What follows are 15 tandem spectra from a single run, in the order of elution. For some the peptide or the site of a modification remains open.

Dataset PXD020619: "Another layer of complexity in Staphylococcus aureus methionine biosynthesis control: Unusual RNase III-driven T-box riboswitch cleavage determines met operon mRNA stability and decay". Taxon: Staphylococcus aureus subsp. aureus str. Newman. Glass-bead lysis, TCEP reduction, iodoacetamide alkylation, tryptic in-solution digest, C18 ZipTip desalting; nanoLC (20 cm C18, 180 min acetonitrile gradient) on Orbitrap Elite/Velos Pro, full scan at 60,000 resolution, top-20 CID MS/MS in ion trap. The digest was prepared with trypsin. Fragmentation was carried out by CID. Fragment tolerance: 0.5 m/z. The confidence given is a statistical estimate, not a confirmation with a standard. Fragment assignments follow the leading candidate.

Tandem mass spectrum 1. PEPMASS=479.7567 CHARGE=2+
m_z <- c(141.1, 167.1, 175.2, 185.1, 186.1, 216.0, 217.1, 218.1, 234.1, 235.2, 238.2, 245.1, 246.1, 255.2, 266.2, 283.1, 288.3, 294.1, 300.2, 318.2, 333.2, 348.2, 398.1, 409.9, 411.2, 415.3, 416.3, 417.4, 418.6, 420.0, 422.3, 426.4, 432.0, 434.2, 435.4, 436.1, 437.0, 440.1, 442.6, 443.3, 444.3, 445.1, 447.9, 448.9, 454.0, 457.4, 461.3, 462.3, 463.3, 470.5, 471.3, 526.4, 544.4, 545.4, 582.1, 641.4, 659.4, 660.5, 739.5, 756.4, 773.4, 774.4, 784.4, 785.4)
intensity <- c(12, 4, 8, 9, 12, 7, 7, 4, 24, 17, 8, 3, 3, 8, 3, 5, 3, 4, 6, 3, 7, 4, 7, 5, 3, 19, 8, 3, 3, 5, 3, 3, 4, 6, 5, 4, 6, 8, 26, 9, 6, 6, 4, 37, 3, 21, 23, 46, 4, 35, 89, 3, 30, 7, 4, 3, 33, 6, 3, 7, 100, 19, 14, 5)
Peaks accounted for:
ion	m/z
y1 +R	175.2
y2 +I	288.3
y3 +Q	416.3
y4 +Q	544.4
y5 +D	659.4
y6 +N	773.4
b1 +[Carbamidomethyl]-K	186.1
b2 +N	300.2
b3 +D	415.3
b6 +QQI	784.4
y5-H2O	641.4
b3-NH3	398.1
precursor-H2O++	470.5
y4 M+1	545.4
y5 M+1	660.5
y6 M+1	774.4
b6 M+1	785.4
Plausible peptides:
* [Carbamidomethyl]-KNDQQIR, probability 0.75
* K[Carbamidomethyl]NDQQIR, probability 0.15

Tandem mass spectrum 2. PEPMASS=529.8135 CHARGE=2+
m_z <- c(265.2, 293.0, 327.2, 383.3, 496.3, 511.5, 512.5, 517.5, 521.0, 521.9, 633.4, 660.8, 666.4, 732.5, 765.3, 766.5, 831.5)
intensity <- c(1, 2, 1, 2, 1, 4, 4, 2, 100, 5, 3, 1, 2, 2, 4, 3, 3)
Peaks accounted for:
ion	m/z
y4	383.3
y6 +HI	633.4
y8 +VV	831.5
b3 +QVV	327.2
precursor-H2O++	521.0
Plausible peptides:
* QVVVHINGGK[Label:13C(6)15N(2)], probability 0.90

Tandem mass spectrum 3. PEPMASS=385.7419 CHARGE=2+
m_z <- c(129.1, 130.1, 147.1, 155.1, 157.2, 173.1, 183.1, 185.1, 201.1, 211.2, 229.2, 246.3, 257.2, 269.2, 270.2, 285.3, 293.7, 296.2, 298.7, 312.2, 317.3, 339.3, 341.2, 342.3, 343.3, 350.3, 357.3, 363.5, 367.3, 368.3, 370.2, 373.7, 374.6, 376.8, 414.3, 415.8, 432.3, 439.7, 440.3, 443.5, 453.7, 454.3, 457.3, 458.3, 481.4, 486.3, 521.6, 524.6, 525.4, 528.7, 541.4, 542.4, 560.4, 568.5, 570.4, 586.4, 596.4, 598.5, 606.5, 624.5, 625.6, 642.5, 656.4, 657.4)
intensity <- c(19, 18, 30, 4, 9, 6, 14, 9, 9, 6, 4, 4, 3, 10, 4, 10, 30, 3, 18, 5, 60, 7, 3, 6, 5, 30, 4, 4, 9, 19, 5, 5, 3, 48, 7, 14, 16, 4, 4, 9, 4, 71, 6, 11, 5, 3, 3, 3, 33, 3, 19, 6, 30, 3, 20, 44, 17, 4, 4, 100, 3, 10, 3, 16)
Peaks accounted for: no ion series assigned
Plausible peptides: no confident match

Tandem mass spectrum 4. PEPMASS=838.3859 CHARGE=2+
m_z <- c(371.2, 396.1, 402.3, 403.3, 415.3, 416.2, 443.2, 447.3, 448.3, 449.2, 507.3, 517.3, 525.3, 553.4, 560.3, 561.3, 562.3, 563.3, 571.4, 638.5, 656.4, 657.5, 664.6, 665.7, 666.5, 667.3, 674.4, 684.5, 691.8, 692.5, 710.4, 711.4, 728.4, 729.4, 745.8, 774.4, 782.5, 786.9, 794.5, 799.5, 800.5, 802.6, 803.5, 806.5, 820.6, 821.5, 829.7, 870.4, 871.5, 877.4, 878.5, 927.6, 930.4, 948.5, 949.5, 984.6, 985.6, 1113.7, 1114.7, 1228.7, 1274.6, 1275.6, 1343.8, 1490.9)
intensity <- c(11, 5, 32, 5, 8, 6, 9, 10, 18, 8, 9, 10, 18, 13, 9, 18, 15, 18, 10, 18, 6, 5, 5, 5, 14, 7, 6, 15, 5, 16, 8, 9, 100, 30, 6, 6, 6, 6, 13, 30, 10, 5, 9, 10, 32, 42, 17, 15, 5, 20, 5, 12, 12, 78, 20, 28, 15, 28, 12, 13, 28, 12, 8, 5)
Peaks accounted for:
ion	m/z
y3 +NLR	402.3
y4 +N[Deamidated]	517.3
y6 +PN	728.4
y7 +A	799.5
y8 +A	870.4
y9 +G	927.6
y10 +G	984.6
y12 +DE	1228.7
y13 +D	1343.8
y14++ +F	745.8
b4	448.3
b5 +D	563.3
b8 +EGG	806.5
b9 +A	877.4
b10 +A	948.5
b13 +PNN[Deamidated]	1274.6
y6-H2O	710.4
y6-NH3	711.4
y7-NH3	782.5
b6-H2O	674.4
b10-H2O	930.4
precursor-H2O++	829.7
y3 M+1	403.3
y6 M+1	729.4
y7 M+1	800.5
y8 M+1	871.5
b9 M+1	878.5
b10 M+1	949.5
y10 M+1	985.6
b13 M+1	1275.6
Plausible peptides:
* GKFDDEGGAAPNN[Deamidated]NLR, probability 0.95

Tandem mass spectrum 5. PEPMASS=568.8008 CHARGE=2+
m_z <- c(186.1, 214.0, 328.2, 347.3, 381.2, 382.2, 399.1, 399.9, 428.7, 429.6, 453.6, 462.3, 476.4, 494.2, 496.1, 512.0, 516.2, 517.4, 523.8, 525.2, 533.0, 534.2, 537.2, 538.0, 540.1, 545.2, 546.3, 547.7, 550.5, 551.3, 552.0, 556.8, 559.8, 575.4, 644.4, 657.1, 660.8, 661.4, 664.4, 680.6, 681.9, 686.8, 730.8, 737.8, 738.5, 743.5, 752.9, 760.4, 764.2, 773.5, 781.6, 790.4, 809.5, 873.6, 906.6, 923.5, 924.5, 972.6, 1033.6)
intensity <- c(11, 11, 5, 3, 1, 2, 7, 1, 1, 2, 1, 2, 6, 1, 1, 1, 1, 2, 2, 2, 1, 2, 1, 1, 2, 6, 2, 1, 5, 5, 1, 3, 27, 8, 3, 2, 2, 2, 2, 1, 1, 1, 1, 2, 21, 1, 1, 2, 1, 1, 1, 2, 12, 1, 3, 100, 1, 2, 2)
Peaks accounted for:
ion	m/z
y3 +TVK	347.3
y4 +E	476.4
y5 +V	575.4
y6 +Y	738.5
y7 +A	809.5
y8 +N	923.5
b2 +[Carbamidomethyl]-GV	214.0
b3 +N	328.2
b4 +A	399.1
b6 +YV	661.4
y8-NH3	906.6
b4-NH3	382.2
b5-NH3	545.2
b6-NH3	644.4
a2	186.1
precursor-H2O++	559.8
b4 M+1	399.9
b5-NH3 M+1	546.3
y8 M+1	924.5
Plausible peptides:
* [Carbamidomethyl]-GVNAYVETVK, probability 0.40
* another sequence or form, probability 0.60

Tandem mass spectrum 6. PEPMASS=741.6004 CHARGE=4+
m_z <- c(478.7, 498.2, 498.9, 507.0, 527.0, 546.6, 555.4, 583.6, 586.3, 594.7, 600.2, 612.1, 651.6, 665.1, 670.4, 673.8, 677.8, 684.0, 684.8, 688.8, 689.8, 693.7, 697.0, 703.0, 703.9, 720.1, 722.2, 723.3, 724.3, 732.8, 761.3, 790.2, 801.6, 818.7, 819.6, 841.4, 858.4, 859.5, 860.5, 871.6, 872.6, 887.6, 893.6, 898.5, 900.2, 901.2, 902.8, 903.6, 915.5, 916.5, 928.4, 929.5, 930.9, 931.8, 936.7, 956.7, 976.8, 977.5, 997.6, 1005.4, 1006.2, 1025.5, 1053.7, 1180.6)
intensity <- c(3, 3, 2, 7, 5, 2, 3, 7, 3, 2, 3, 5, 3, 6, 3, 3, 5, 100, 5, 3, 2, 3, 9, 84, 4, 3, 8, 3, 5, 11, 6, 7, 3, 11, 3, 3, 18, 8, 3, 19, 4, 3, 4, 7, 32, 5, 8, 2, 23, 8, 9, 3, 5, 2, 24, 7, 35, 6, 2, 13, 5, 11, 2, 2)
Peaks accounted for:
ion	m/z
y14++	732.8
y16++ +YD	871.6
y17++ +L	928.4
y18++ +P	976.8
y19+++ +P	684.0
b8	915.5
b8 M+1	916.5
Plausible peptides:
* [Carbamidomethyl]-GVEYHSANPPLYDSSTFHQTSLGGDVK, probability 0.20
* GVEYH[Carbamidomethyl]SANPPLYDSSTFHQTSLGGDVK, probability 0.05
* GVEYHSANPPLYDSSTFH[Carbamidomethyl]QTSLGGDVK, probability 0.05
* another sequence or form, probability 0.70

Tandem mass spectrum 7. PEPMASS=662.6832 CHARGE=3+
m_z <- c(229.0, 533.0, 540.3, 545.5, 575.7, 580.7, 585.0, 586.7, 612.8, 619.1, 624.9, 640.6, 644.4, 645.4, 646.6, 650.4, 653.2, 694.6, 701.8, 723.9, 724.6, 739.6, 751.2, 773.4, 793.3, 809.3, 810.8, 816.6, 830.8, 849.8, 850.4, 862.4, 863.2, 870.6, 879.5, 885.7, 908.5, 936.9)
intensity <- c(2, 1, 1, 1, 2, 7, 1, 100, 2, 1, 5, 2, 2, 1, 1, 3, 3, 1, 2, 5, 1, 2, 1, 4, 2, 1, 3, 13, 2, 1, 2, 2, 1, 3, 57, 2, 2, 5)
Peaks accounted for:
ion	m/z
y13++	723.9
y14++ +V	773.4
y16++ +PD	879.5
y16+++	586.7
y17++ +D	936.9
y12-H2O++	650.4
y16-H2O++	870.6
Plausible peptides:
* IDPDVEVDK[Label:13C(6)15N(2)]GTDALQNLK[Label:13C(6)15N(2)], probability 0.90

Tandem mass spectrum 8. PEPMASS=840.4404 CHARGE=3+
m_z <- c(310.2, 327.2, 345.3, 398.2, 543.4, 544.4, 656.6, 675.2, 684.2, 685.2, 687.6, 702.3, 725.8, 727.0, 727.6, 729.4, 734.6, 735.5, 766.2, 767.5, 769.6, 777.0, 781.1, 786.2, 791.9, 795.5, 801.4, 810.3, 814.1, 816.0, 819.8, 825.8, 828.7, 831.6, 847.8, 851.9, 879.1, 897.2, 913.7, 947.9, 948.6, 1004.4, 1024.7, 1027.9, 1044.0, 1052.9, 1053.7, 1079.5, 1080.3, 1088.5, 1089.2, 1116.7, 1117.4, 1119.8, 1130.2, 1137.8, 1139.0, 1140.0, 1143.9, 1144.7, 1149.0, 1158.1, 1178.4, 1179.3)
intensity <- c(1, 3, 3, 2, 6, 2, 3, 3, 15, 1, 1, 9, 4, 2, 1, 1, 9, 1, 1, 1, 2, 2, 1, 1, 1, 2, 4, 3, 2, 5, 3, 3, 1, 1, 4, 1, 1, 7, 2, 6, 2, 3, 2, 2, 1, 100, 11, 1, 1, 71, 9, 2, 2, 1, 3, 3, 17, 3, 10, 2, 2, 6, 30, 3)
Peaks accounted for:
ion	m/z
y15++	847.8
y16++ +V	897.2
y18++ +LT	1004.4
y19++ +P	1052.9
y19+++	702.3
y20++ +A	1088.5
y21++ +T	1139.0
b2 +[Carbamidomethyl]-WT	345.3
b20++	1137.8
b2-H2O	327.2
b3-H2O	398.2
b21-H2O++	1178.4
Plausible peptides:
* [Carbamidomethyl]-WTAPLTVDETVYAQSLTDKPVK, probability 0.80
* another sequence or form, probability 0.20

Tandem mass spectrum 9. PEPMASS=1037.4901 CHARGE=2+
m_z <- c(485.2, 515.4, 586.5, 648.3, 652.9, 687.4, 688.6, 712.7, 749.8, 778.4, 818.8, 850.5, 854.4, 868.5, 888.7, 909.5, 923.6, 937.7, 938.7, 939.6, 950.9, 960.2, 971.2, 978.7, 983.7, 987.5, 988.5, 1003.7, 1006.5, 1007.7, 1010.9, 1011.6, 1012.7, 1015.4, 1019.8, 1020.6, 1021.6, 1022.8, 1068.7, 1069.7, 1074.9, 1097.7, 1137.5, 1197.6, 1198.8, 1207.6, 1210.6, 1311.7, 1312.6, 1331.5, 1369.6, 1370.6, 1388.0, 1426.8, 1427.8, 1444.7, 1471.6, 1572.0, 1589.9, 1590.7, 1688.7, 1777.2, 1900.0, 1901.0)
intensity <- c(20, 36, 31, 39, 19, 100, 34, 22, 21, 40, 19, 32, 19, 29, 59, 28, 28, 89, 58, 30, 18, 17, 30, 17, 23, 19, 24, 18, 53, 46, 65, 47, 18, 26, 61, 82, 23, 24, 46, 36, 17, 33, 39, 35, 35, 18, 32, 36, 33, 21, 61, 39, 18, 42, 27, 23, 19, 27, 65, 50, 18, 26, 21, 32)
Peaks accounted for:
ion	m/z
y4	515.4
y5 +A	586.5
y6 +T	687.4
y7 +Y	850.5
y8 +S	937.7
y9 +M	1068.7
y10 +E	1197.6
y11 +N	1311.7
y12 +D	1426.8
y13 +Y	1589.9
y14++ +W	888.7
b4	485.2
b5 +Y	648.3
b8 +DNE	1006.5
b9 +M	1137.5
b16	1900.0
b8-H2O	988.5
b10-NH3	1207.6
b11-H2O	1369.6
b12-NH3	1471.6
y6 M+1	688.6
y8 M+1	938.7
y9 M+1	1069.7
y11 M+1	1312.6
b11-H2O M+1	1370.6
y12 M+1	1427.8
y13 M+1	1590.7
Plausible peptides:
* [Carbamidomethyl]-VAAWYDNEMSYTAQLVR, probability 0.65
* another sequence or form, probability 0.35

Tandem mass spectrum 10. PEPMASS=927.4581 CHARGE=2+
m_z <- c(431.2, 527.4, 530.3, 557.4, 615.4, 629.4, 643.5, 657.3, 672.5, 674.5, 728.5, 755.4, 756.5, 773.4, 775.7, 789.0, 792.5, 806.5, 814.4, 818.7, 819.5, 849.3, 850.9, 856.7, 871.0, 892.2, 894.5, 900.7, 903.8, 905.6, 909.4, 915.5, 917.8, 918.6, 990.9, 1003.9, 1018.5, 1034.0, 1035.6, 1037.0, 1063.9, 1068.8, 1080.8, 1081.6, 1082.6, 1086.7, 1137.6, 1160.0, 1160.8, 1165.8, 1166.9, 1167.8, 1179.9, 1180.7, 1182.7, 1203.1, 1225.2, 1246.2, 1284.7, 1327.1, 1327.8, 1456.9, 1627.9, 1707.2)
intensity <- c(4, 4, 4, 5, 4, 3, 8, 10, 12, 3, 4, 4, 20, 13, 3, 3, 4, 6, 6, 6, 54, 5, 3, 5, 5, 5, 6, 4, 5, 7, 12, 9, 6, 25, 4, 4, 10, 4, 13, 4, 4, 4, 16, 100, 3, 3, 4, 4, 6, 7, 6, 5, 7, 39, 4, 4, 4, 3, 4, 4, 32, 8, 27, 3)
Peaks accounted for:
ion	m/z
y5	557.4
y6 +D	672.5
y7 +F	819.5
y9 +YV	1081.6
y10 +V	1180.7
y11 +F	1327.8
y12 +E	1456.9
y14 +GN	1627.9
b5	527.4
b6 +F	674.5
b7 +V	773.4
b9 +YV	1035.6
b10 +F	1182.7
y8-H2O	900.7
b6-NH3	657.3
b7-H2O	755.4
b7-NH3	756.5
b10-NH3	1165.8
y9 M+1	1082.6
b10-NH3 M+1	1166.9
Plausible peptides:
* IIGNEFVYVFDDEASK[Label:13C(6)15N(2)], probability 0.99

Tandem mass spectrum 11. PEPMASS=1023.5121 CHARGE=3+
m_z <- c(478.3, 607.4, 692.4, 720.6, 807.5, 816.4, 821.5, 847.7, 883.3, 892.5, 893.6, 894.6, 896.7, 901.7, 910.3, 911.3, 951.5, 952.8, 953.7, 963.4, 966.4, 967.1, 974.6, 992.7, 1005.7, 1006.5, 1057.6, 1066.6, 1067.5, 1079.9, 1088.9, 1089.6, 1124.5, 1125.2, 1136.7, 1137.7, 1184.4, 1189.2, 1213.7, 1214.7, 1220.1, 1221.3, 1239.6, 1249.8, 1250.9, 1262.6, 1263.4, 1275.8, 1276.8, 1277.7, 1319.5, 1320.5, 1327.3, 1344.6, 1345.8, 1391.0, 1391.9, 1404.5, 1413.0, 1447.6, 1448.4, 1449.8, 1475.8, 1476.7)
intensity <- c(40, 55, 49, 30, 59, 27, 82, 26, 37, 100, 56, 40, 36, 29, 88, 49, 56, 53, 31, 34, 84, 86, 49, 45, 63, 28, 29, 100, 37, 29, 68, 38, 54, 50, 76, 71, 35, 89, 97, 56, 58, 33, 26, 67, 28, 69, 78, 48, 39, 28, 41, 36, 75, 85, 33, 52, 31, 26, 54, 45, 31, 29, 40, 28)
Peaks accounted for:
ion	m/z
y5	692.4
y6 +E	821.5
y7 +A	892.5
y9 +IM	1136.7
y10 +I	1249.8
y18++	1005.7
b7	847.7
b17++	910.3
b18++ +I	966.4
b20++ +IM	1088.9
b21++ +A	1124.5
b23++ +EF	1262.6
b25++ +EQ	1391.0
b26++ +L	1447.6
y7 M+1	893.6
y10 M+1	1250.9
Plausible peptides:
* TYIFGHKNPDTDAISSAIIMAEFEQLR via the M+1 peak, probability 0.70
* TYIFGHKN[Deamidated]PDTDAISSAIIMAEFEQLR, probability 0.10
* another sequence or form, probability 0.20

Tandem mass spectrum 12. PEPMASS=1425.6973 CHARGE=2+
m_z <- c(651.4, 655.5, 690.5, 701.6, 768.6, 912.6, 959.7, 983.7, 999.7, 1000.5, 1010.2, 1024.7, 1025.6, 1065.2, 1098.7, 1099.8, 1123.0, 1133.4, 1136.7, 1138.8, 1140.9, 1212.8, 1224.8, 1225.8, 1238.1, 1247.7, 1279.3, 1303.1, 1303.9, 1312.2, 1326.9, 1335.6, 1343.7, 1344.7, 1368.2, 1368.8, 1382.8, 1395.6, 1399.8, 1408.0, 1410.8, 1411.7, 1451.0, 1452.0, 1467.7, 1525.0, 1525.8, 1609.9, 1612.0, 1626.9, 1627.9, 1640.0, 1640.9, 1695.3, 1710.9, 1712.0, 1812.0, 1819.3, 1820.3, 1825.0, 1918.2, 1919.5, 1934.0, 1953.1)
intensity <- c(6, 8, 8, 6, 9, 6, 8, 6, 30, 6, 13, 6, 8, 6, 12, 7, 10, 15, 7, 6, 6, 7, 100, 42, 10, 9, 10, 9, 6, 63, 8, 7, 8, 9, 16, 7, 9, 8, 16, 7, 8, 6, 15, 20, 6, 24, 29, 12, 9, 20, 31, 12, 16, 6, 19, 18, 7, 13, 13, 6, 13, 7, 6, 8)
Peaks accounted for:
ion	m/z
y6	690.5
y9 +PIV	999.7
y11 +PQ	1224.8
y12 +W	1410.8
y13 +G	1467.7
y14 +G	1525.0
y15 +D	1640.0
y16 +A	1710.9
y17++ +L	912.6
b10	1140.9
b12 +AD	1326.9
b15 +GGW	1626.9
y18-H2O	1934.0
y21-H2O++	1133.4
b15-NH3	1609.9
y9 M+1	1000.5
y11 M+1	1225.8
y12 M+1	1411.7
y16 M+1	1712.0
Plausible peptides:
* EVPQNMLSQLADGGWPQPIVDAYGEK[Label:13C(6)15N(2)], probability 0.90

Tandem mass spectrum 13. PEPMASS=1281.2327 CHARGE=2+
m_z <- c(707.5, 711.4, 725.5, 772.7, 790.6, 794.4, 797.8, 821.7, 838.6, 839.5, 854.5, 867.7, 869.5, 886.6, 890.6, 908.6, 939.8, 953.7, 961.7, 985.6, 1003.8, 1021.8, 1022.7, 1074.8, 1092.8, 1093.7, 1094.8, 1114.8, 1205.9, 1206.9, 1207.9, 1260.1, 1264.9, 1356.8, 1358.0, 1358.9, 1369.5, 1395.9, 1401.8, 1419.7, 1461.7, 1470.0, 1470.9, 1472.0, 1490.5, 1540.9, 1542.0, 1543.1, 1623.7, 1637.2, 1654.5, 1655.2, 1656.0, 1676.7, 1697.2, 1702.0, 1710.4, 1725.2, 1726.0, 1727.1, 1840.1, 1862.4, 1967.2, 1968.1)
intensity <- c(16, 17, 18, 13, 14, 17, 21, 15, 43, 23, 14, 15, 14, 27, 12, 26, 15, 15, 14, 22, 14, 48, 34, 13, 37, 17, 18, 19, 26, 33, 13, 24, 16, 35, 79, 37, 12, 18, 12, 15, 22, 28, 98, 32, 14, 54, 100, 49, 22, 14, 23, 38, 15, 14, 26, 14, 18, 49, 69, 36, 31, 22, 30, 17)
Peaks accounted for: no ion series assigned
Plausible peptides: no confident match

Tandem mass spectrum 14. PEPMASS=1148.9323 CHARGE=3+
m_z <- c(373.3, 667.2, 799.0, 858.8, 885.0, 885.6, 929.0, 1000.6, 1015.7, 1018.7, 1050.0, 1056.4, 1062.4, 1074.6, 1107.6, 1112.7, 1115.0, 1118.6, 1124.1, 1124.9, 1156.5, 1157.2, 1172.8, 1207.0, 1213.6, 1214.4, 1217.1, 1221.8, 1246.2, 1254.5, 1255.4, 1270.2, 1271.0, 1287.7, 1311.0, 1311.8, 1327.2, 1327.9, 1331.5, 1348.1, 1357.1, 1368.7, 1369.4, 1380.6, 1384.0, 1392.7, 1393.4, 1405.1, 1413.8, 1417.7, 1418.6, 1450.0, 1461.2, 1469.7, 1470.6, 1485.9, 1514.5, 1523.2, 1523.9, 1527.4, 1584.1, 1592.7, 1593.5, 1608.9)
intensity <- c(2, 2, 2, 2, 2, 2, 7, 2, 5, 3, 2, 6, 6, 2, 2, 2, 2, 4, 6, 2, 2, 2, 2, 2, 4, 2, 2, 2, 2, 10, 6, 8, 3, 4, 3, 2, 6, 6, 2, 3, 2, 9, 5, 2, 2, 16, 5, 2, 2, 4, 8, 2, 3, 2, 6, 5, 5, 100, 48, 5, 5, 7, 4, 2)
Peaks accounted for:
ion	m/z
y23++	1254.5
y25++ +DI	1368.7
y26++ +V	1417.7
y28++ +PI	1523.2
Plausible peptides:
* ETGIPIVDIPGGHLGYIQK[Label:13C(6)15N(2)]PEGFADVLLNMWG, probability 0.75
* another sequence or form, probability 0.25

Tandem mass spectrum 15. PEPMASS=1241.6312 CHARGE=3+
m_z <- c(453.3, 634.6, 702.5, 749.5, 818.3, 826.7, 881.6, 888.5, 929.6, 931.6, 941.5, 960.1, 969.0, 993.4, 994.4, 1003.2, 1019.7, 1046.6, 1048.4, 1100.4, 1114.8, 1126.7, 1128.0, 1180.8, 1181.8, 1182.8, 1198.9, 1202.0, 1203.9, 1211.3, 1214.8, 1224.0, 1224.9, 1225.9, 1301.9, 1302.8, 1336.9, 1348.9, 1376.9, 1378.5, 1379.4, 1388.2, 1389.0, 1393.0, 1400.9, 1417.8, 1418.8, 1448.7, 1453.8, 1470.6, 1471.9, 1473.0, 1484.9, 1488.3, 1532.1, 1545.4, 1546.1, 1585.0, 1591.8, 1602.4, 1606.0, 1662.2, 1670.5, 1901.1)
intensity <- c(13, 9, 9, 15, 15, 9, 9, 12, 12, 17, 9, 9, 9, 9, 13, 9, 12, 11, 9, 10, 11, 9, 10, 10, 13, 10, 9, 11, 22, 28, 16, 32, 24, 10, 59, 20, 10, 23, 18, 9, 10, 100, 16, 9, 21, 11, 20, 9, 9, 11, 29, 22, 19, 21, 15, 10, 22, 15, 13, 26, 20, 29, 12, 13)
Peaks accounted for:
ion	m/z
y7	888.5
y9 +LL	1114.8
y12 +DTS	1417.8
y20++	1203.9
y24++	1388.2
y26++ +SI	1488.3
y27++ +D	1545.4
y29++ +HL	1670.5
b5	749.5
b8 +SIP	1046.6
b20++	1211.3
b28++	1662.2
b6-H2O	818.3
Plausible peptides:
* [Carbamidomethyl]-YYHLDSIPVGDFSLYDHILDTSLLFNIIPER, probability 0.35
* another sequence or form, probability 0.65